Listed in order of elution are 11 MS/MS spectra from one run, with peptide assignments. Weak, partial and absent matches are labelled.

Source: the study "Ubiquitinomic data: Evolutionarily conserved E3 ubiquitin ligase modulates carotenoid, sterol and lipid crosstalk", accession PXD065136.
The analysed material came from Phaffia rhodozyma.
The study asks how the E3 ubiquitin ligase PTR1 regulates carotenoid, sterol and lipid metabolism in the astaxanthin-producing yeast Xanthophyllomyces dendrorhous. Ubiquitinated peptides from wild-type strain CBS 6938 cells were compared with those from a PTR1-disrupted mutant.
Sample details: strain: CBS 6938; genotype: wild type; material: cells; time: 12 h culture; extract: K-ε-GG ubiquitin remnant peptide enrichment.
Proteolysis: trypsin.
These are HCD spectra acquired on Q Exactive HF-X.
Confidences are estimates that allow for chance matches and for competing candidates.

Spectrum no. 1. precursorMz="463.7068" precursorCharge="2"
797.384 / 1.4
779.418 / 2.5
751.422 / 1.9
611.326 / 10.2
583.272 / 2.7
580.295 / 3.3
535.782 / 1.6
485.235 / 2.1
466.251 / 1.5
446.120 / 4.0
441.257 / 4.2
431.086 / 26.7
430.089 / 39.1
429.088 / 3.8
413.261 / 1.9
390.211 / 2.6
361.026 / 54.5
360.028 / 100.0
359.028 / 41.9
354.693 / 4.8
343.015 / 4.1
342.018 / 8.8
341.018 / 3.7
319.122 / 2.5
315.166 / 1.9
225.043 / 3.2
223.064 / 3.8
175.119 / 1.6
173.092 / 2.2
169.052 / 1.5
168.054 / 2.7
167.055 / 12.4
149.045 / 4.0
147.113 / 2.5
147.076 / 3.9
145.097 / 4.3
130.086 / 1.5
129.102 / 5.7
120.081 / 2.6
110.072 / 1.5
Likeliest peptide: C(+57.02)WNGPHR
Match probability: 90%
Competing matches: none found
Molecular formula: C39H55N15O10S | Species: Phaffia rhodozyma | Neutral mass: 925.399 Da
Peak annotations: {"110.072": "immonium H", "175.119": "y1", "319.122": "a2", "466.251": "y4", "580.295": "y5"}

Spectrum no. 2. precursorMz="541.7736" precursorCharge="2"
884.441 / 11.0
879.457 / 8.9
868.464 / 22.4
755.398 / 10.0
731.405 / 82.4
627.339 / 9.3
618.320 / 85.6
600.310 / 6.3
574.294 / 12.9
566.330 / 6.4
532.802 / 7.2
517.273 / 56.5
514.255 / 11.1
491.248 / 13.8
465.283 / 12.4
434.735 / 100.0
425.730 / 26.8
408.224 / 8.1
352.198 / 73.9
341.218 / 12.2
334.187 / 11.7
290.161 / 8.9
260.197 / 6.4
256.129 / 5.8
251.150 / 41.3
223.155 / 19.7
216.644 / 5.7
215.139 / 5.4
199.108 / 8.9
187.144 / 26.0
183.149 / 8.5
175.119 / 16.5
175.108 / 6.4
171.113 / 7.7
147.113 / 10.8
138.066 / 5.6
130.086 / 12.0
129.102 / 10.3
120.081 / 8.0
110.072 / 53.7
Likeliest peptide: TPEQLMAHR
Match probability: 99%
Competing matches: none found
Molecular formula: C45H75N15O14S | Species: Phaffia rhodozyma | Neutral mass: 1081.533 Da
Peak annotations: {"110.072": "immonium H", "171.113": "a2", "175.119": "y1", "199.108": "b2", "491.248": "y8++", "514.255": "y4", "627.339": "y5", "755.398": "y6", "884.441": "y7"}
Likely also present: TLHLTPTGSR, 2+, precursor 541.80. Ions: b2 215.139, b3 352.198, b4 465.283, y5 517.273, b5 566.330, y6 618.320, y7 731.405, y8 868.464

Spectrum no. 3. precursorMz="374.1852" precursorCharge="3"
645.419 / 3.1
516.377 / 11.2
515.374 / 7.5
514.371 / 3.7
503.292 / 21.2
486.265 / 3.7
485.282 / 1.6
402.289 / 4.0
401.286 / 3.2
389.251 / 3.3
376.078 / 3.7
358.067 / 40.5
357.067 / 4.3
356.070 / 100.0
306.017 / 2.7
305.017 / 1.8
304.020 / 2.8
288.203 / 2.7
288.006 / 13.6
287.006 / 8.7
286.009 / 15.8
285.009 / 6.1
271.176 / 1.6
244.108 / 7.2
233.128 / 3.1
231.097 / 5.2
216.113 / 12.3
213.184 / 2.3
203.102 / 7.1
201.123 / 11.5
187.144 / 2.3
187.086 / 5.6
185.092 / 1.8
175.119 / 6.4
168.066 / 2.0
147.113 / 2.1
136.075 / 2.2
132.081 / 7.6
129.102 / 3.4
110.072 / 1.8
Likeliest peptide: DIPYAHYNK
Match probability: 60%
Competing matches: anything else [40%]
Neutral mass: 1119.534 Da
Peak annotations: {"110.072": "immonium H", "129.102": "y1-H2O", "136.075": "immonium Y", "147.113": "y1", "201.123": "a2"}

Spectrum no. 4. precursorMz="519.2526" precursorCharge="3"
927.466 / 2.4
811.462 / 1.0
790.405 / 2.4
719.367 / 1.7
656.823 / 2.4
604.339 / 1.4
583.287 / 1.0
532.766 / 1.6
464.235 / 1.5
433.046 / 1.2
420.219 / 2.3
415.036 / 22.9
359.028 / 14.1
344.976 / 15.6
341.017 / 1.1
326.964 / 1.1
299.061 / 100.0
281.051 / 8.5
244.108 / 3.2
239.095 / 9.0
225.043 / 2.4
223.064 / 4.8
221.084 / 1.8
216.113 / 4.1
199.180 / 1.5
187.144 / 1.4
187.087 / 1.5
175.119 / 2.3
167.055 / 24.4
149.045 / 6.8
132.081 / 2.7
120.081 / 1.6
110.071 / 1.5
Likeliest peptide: GWFTHHADALSASR
Match probability: 90%
Competing matches: none found
Molecular formula: C69H98N22O20 | Species: Phaffia rhodozyma | Neutral mass: 1554.736 Da
Peak annotations: {"110.071": "immonium H", "120.081": "immonium F", "175.119": "y1", "216.113": "a2", "244.108": "b2", "420.219": "y4", "464.235": "y9++", "532.766": "y10++", "583.287": "y11++", "604.339": "y6", "656.823": "y12++", "719.367": "y7", "790.405": "y8", "927.466": "y9"}

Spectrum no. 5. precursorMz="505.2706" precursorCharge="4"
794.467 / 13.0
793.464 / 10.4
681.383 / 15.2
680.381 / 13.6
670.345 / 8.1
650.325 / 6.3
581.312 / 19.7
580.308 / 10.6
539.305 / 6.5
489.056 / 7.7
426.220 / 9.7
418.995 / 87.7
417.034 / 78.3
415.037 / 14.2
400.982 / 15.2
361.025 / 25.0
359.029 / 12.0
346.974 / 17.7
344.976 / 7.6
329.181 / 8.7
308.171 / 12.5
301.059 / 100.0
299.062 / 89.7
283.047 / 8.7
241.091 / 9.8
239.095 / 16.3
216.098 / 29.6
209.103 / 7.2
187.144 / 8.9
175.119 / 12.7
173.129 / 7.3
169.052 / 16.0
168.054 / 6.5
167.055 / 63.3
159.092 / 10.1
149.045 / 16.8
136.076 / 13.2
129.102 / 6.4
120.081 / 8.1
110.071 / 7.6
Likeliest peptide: HAVPSSALEK(+114.04)TIMINHR
Match probability: 90%
Competing matches: none found
Molecular formula: C86H144N28O26S | Species: Phaffia rhodozyma | Neutral mass: 2017.053 Da
Peak annotations: {"110.071": "immonium H", "175.119": "y1", "209.103": "b2", "308.171": "b3", "426.220": "y3", "539.305": "y4", "650.325": "b7", "670.345": "y5"}

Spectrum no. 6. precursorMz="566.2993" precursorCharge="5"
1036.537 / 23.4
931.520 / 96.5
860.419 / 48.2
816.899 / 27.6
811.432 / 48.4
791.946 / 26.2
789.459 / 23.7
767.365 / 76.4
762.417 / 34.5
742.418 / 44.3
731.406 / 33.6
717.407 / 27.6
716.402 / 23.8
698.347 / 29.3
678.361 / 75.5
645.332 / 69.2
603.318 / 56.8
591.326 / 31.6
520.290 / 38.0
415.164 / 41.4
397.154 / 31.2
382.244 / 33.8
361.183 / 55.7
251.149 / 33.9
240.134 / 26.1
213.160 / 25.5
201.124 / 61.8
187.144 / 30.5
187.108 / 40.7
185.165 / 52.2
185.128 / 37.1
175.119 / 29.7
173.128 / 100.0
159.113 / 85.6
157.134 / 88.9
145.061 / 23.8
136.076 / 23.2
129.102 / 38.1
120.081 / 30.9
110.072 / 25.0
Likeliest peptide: ALPASK(+114.04)AELISVDEPQHSTELHAAAK
Match probability: 60%
Competing matches: anything else [40%]
Neutral mass: 2826.460 Da
Peak annotations: {"110.072": "immonium H", "129.102": "y1-H2O", "157.134": "a2", "185.128": "b2", "201.124": "y2-NH3", "645.332": "y12++", "698.347": "int PASK(+114.04)AE", "767.365": "y14++", "816.899": "y15++", "860.419": "y16++"}

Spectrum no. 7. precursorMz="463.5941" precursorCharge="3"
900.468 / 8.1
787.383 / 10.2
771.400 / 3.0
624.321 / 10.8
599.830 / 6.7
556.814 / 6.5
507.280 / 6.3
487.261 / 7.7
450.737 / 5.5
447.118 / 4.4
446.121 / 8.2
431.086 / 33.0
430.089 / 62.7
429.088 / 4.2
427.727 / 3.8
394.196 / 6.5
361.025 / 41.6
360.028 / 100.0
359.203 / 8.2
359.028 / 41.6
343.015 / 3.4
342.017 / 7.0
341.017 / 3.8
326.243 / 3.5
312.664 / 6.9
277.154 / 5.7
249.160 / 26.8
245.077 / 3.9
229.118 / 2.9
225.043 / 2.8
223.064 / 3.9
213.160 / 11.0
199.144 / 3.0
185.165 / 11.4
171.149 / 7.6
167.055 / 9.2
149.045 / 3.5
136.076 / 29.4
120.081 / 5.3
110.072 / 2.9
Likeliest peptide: YIVLLYHQPSR
Match probability: 99%
Competing matches: none found
Molecular formula: C66H101N17O16 | Species: Phaffia rhodozyma | Neutral mass: 1387.760 Da
Peak annotations: {"110.072": "immonium H", "136.076": "immonium Y", "249.160": "a2", "277.154": "b2", "312.664": "y5++", "326.243": "int IVL", "359.203": "y3", "394.196": "y6++", "450.737": "y7++", "487.261": "y4", "507.280": "y8++", "556.814": "y9++", "624.321": "y5", "787.383": "y6", "900.468": "y7"}

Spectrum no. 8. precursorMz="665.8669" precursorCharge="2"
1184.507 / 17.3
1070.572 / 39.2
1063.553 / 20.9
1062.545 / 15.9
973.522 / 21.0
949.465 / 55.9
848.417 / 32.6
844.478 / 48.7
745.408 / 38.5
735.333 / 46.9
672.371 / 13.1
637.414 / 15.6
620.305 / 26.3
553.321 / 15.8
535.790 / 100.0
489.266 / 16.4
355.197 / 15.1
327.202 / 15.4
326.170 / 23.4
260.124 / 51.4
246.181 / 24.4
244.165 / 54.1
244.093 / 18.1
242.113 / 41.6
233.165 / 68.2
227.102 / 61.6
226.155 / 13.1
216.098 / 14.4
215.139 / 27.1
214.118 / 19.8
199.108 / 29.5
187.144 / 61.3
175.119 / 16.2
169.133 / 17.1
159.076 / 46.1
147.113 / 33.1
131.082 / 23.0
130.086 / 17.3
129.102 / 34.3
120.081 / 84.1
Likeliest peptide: FIPEVSTEIAPK
Match probability: 99%
Competing matches: none found
Molecular formula: C62H99N13O19 | Species: Phaffia rhodozyma | Neutral mass: 1329.719 Da
Peak annotations: {"120.081": "immonium F", "129.102": "y1-H2O", "130.086": "y1-NH3", "147.113": "y1", "226.155": "y2-H2O", "233.165": "a2", "244.165": "y2", "326.170": "int PEV", "535.790": "y10++", "745.408": "y7", "844.478": "y8", "973.522": "y9", "1070.572": "y10"}

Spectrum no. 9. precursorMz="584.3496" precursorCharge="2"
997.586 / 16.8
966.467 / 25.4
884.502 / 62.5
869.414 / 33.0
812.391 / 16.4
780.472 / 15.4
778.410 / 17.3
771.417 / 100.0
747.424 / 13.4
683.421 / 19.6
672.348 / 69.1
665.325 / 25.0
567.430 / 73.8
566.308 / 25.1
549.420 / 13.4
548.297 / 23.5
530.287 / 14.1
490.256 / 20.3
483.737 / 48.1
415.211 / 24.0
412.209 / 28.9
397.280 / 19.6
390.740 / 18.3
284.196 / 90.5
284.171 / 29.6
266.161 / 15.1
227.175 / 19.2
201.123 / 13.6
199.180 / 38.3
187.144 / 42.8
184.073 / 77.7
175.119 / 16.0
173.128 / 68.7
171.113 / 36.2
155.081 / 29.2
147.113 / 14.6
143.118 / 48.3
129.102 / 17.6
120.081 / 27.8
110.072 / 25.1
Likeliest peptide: GIIIVSAVMHK
Match probability: 99%
Competing matches: none found
Molecular formula: C53H94N14O13S | Species: Phaffia rhodozyma | Neutral mass: 1166.685 Da
Peak annotations: {"110.072": "immonium H", "129.102": "y1-H2O", "143.118": "a2", "147.113": "y1", "171.113": "b2", "199.180": "int II-CO", "227.175": "int II", "266.161": "y2-H2O", "284.171": "y2", "284.196": "b3", "397.280": "b4", "415.211": "y3", "672.348": "y6", "771.417": "y7", "884.502": "y8", "997.586": "y9"}

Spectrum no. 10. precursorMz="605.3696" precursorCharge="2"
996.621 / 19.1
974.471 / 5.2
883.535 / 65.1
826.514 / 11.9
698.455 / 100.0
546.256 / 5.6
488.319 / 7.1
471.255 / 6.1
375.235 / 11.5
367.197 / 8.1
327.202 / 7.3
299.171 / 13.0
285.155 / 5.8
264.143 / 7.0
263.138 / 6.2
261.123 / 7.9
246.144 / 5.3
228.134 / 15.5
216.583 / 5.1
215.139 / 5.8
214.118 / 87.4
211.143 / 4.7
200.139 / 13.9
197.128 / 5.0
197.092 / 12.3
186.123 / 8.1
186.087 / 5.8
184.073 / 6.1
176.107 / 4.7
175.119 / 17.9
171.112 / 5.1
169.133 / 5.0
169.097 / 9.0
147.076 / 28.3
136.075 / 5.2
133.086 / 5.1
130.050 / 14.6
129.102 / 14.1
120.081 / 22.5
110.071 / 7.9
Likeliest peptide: VNIGQPIISIR
Match probability: 99%
Competing matches: none found
Molecular formula: C54H96N16O15 | Species: Phaffia rhodozyma | Neutral mass: 1208.725 Da
Peak annotations: {"171.112": "int IG", "175.119": "y1", "186.087": "int GQ", "186.123": "a2", "197.092": "b2-NH3", "200.139": "int NI-CO", "211.143": "int PI", "214.118": "b2", "228.134": "int NI", "285.155": "int NIG", "299.171": "int IGQ", "327.202": "b3", "367.197": "b4-NH3", "375.235": "y3", "488.319": "y4", "698.455": "y6", "826.514": "y7", "883.535": "y8", "996.621": "y9"}

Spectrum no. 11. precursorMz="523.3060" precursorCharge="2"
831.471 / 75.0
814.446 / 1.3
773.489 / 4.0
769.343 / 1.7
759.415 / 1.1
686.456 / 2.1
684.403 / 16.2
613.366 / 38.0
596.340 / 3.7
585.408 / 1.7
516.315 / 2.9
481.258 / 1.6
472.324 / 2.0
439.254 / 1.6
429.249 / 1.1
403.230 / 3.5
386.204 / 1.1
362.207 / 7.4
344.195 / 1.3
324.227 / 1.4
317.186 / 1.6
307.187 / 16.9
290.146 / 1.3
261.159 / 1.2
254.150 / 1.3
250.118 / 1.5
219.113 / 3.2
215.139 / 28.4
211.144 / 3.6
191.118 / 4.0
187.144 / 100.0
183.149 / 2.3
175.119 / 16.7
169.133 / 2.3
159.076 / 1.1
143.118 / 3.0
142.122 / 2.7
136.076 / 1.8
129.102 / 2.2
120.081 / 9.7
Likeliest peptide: TIFAPLIDR
Match probability: 99%
Competing matches: none found
Molecular formula: C49H80N12O13 | Species: Phaffia rhodozyma | Neutral mass: 1044.597 Da
Peak annotations: {"120.081": "immonium F", "175.119": "y1", "183.149": "int PL-CO", "187.144": "a2", "191.118": "int FA-CO", "211.144": "int PL", "215.139": "b2", "219.113": "int FA", "261.159": "int IF", "290.146": "y2", "307.187": "y5++", "324.227": "int PLI", "344.195": "b3-H2O", "362.207": "b3", "386.204": "y3-NH3", "403.230": "y3", "429.249": "int IFAP", "439.254": "int PLID", "516.315": "y4", "596.340": "y5-NH3", "613.366": "y5", "684.403": "y6", "814.446": "y7-NH3", "831.471": "y7"}